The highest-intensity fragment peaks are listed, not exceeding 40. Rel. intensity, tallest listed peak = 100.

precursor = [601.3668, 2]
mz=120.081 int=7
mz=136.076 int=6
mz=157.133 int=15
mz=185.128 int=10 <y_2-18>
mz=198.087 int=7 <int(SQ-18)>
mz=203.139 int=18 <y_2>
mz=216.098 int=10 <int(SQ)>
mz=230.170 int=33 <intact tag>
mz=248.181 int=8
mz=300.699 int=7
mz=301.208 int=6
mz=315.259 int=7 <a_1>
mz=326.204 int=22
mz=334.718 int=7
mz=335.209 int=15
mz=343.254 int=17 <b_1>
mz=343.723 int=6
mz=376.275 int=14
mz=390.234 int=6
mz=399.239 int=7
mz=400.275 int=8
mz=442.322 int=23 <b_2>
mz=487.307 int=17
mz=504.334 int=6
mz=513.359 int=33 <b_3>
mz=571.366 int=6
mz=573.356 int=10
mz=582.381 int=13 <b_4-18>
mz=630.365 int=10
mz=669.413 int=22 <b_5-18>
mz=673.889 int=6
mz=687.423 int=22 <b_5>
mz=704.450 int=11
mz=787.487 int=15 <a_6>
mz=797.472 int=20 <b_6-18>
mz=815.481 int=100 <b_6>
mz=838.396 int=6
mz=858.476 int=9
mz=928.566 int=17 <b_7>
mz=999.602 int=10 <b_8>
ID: (tmt)-LVASSQLALA
Match confidence: 99%
Other candidates: n/a
Elemental formula: C51[13C]4H97N12[15N]O16 | Calculated monoisotopic mass: 1200.7281 Da | Bonds covered: 7 of 9 | Protein: Albumin (ALB, P35747) | Protein positions: 598-607 | Species: Equus caballus

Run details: Source species: Equus caballus. Snap-frozen gluteal muscle in RIPA buffer; FASP trypsin digest; C18 desalting; TMT10 labelling, pooled; OFFGEL fractionation into 12 fractions; EASY-nLC 1200 C18 nano-LC; Q Exactive HF-X, top 20 HCD. Conditions of this sample: strain: Warmblood; material: gluteus medius muscle; mixed groups: myofibrillar myopathy and control horses in one TMT10 set; extract: RIPA buffer protein extract, tryptic peptides. Cleaved with trypsin.